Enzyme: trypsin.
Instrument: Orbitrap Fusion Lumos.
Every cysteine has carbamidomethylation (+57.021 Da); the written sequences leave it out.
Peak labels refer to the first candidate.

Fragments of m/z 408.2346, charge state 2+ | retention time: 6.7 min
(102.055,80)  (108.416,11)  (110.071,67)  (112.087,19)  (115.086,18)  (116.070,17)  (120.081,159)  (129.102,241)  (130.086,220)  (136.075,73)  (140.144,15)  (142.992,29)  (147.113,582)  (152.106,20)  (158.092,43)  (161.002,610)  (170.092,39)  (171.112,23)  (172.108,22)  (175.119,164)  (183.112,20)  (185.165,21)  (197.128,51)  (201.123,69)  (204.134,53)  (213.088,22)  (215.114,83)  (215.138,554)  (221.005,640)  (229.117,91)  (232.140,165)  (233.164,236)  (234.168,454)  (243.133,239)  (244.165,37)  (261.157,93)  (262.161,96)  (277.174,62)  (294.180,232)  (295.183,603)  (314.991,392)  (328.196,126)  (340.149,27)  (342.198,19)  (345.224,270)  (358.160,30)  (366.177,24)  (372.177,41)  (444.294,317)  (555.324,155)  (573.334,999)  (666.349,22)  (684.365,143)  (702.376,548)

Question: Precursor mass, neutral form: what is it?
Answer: Multiplying (m/z − 1.00728) by 2 gives a neutral mass of 814.455 Da.

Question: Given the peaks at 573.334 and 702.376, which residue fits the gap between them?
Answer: The two peaks differ by 129.042; this matches glutamate (E), residue mass 129.043.

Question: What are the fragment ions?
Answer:
- y1 +R, 175.119
- y2 +G, 232.140
- y3 +L, 345.224
- y4 +V, 444.294
- y5 +E, 573.334
- y6 +E, 702.376
- b2 +LE, 243.133
- b3 +E, 372.177
- y1-17, 158.092
- y2-17, 215.114
- y3-17, 328.196
- y5-18, 555.324
- y6-18, 684.365
- a2, 215.138
- int. LG, 171.112
- int. EV-28, 201.123
- int. EV, 229.117
- int. EEV-18, 340.149
- int. EEV, 358.160
- E immonium, 102.055
- R-17 immonium, 112.087

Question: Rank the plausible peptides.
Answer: LEEVLGR (highly likely); else LEEVIGR (less likely)

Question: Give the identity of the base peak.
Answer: For m/z 573.334, the assignment is y5: the last 5 residues (EVLGR), charge 1+.

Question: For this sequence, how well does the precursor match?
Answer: The theoretical value, m/z 408.2347, yields a relative error of -0.3 ppm.

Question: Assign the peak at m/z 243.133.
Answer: Peak m/z 243.133 -> b2: the first 2 residues (LE), charge 1+.

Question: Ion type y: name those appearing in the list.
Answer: y1, y2, y3, y4, y5 and y6.